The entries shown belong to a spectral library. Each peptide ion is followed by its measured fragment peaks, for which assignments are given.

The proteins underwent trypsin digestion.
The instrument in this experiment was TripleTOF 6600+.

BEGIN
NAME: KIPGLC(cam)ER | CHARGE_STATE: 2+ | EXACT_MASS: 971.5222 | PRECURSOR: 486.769
Ion m/z	rel_int	Annotation
129.103	40
130.102	3
143.117	6
157.134	2
187.148	2
197.125	2
197.164	4
217.088	2
224.177	2	b2-H2O
228.172	2
242.186	14	b2
256.206	4
284.199	3
366.179	33	y6++
416.218	2
434.268	2
445.917	5
446.251	3
451.592	14
451.927	6
452.256	4
458.235	3
464.187	3	y3
478.252	7	parent-NH3++
505.793	2
564.291	2
612.831	4
634.300	2	y5
652.332	3
689.347	9
731.352	100	y6
732.364	14
758.433	4
796.429	2
802.430	4
814.443	2
844.427	7	y7
937.465	2
972.534	86	parent
1125.593	3
END
Reliability: 95%

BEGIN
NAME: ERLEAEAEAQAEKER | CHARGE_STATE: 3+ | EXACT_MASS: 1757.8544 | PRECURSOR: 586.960
Ion m/z	rel_int	Annotation
129.102	2
378.799	2
416.223	2	y7++
432.258	1	y3
473.275	1
516.260	3	y9++
544.282	2	y4-NH3
561.292	2	y4
578.323	1
580.968	2
581.286	5	parent-NH3+++
603.330	1
632.334	8	y5
728.359	8	b6
743.367	1	y6-NH3
744.374	2
760.400	5	y6
799.395	5	b7
831.431	3	y7
832.437	5
900.468	2
928.440	7	b8
999.472	3	b9
1127.537	2	b10
1758.867	100	parent
END
Reliability: 99%